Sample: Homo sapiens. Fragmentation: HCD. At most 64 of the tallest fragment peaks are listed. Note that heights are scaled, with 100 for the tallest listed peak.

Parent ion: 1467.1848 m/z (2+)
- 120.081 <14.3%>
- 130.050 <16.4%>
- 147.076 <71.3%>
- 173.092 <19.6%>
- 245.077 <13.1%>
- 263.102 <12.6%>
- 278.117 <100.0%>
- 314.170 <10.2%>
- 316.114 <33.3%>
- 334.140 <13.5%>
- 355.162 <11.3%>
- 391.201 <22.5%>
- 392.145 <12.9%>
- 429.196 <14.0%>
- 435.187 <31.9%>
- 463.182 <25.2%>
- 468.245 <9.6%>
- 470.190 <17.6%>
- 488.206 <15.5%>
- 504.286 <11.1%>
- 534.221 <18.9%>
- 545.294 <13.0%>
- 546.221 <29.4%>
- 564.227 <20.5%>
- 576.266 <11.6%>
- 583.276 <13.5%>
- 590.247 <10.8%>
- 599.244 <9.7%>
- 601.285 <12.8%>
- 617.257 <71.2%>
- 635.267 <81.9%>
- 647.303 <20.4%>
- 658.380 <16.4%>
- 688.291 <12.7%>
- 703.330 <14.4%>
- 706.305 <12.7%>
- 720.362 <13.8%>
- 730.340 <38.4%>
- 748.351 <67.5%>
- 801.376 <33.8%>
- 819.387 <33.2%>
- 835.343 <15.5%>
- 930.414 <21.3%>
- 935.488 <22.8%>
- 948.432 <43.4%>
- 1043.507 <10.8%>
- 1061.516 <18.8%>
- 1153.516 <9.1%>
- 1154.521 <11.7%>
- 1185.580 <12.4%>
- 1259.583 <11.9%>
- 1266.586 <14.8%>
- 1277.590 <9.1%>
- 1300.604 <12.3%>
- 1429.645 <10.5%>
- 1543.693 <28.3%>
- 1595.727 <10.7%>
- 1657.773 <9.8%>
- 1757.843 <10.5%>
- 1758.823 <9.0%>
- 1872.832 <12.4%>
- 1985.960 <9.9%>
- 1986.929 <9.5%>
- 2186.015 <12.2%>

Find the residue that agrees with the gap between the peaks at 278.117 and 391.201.
Here the gap is 113.084, a match for leucine or isoleucine (L/I) with its residue mass of 113.084.

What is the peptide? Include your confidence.
TAFDEAIAELDTLNEDSYKDSTLIMQ, probability 99%

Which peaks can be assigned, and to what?
147.08,y1
278.12,y2
391.20,y3
504.29,y4
935.49,y8
1185.58,y10
1300.60,y11
1429.65,y12
1543.69,y13
2186.02,y19
173.09,b2
435.19,b4
564.23,b5
635.27,b6
748.35,b7
819.39,b8
948.43,b9
1061.52,b10
1277.59,b12
130.05,y1-NH3
546.22,b5-H2O
617.26,b6-H2O
730.34,b7-H2O
801.38,b8-H2O
930.41,b9-H2O
1043.51,b10-H2O
1259.58,b12-H2O
245.08,int DE
263.10,int FD
314.17,int EAI
316.11,int DEA
334.14,int AFD
392.15,int FDE
429.20,int DEAI
463.18,int AFDE
120.08,imm(F)

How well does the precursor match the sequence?
Calc. m/z 1467.1841, error +0.5 ppm.

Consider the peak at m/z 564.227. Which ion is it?
Peak m/z 564.227 -> b5: the first 5 residues (TAFDE), charge 1+.

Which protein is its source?
14-3-3 protein theta (YWHAQ, P27348), residues 194 to 219.

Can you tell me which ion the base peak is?
What appears at m/z 278.117 is y2, namely the last 2 residues (MQ), charge 1+.